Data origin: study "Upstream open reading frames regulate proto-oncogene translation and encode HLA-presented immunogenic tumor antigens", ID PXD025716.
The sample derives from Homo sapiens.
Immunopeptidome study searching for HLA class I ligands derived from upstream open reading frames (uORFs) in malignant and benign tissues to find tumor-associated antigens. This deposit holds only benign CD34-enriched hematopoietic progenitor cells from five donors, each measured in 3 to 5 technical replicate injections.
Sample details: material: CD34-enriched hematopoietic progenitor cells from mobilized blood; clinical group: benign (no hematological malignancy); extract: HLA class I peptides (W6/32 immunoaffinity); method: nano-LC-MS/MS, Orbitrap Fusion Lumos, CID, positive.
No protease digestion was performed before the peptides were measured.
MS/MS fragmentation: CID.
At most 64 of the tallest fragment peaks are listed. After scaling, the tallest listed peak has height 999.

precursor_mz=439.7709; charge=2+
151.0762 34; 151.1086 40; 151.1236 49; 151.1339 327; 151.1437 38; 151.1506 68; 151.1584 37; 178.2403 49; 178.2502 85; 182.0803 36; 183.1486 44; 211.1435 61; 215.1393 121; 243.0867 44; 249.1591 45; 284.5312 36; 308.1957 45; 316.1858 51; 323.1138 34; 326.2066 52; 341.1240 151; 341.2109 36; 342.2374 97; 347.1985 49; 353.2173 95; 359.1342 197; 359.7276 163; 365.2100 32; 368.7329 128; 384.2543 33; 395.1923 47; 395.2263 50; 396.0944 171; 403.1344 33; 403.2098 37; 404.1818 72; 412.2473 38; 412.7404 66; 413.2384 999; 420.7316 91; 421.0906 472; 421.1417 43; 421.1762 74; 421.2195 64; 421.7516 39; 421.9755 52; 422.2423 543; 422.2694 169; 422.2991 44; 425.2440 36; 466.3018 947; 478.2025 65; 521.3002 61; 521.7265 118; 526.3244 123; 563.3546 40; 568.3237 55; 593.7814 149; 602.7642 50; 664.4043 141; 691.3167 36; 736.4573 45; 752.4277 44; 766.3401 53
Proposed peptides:
1. AAPIIPTPV (firm, 99%)
Modified residues: none; Matched intensity: 36%; Backbone bonds with an ion: 5 of 8; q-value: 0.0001; Organism: Homo sapiens; Residues the ladder does not order: P3-I4, P8-V9
Interpreted peaks: y4 413.24, b5 466.30, b7 664.40, y5 526.32, y2 215.14, b4 353.22, y3 316.19, y4-H2O 395.23, y7 736.46, b6 563.35